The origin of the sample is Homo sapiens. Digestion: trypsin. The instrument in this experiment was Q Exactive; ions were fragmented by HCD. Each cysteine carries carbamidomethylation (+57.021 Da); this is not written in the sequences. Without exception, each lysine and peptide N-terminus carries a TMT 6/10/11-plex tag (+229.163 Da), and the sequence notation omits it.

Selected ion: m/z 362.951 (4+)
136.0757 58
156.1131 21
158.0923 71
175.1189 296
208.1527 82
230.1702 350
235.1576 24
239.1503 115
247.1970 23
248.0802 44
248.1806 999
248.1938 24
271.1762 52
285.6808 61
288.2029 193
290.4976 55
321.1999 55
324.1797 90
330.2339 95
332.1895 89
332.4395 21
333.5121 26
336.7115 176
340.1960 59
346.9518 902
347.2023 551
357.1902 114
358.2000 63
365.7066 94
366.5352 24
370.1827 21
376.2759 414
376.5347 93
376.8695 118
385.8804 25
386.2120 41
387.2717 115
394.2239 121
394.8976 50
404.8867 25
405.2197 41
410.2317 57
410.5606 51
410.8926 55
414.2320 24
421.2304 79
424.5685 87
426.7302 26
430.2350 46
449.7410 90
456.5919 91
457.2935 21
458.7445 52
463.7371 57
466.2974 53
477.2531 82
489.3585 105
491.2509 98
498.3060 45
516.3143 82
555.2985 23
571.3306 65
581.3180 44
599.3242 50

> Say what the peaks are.
y1	175.1189
y2	288.2029
y3	387.2717
y4	516.3143
y5++	336.7115
y6++	394.2239
y7++	458.7445
y8+++	358.2000
y1-NH3	158.0923
y2-NH3	271.1762
y4-H2O	498.3060
y7-H2O++	449.7410
parent-CH4SO++++	346.9518
tag ion	230.1702
parent-CH4SO++++ isotope	347.2023

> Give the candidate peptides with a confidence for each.
M[+15.9949]REDREVLR (prob. 0.99)

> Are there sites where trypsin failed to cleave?
2 found, after R2 and R5.